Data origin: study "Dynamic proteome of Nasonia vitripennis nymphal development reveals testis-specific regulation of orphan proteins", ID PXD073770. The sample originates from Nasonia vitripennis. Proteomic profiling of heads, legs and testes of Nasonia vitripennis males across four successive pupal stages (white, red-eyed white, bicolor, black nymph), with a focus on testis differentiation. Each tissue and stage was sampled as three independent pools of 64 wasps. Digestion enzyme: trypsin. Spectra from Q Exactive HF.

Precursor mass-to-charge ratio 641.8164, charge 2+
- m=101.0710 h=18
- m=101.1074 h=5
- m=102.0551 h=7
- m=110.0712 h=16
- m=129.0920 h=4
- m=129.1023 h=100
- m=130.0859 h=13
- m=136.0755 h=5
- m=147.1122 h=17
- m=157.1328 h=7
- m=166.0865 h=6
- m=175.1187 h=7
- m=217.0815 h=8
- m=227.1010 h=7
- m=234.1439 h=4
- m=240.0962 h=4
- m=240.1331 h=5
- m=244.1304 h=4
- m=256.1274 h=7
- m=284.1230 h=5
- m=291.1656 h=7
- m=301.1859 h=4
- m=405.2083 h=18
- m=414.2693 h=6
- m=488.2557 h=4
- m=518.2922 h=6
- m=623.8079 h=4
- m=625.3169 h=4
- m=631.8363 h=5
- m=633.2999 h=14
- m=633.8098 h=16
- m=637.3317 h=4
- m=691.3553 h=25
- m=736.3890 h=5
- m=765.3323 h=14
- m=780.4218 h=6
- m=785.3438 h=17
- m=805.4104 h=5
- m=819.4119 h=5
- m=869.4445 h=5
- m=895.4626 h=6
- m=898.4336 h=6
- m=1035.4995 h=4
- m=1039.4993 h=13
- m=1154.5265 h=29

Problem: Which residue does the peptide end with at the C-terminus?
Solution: Lysine, i.e. K.

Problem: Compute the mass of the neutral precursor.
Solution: Result 1281.618 Da; calc: (m/z − 1.00728) × 2.

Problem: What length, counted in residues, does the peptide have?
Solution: 12 residues long.

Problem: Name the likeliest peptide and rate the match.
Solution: KDGSDYVINGSK
Chance of being right: 0.99
Lower-ranked matches: none found

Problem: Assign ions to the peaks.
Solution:
| m/z | ion |
|---|---|
| 147.1122 | y1 |
| 234.1439 | y2 |
| 291.1656 | y3 |
| 405.2083 | y4 |
| 518.2922 | y5 |
| 780.4218 | y7 |
| 1039.4993 | y10 |
| 1154.5265 | y11 |
| 244.1304 | b2 |
| 765.3323 | b7 |
| 129.1023 | y1-18 |
| 130.0859 | y1-17 |
| 227.1010 | b2-17 |
| 284.1230 | b3-17 |
| 101.1074 | a1 |
| 633.2999 | p-17^2 |
| 136.0755 | Imm-Y |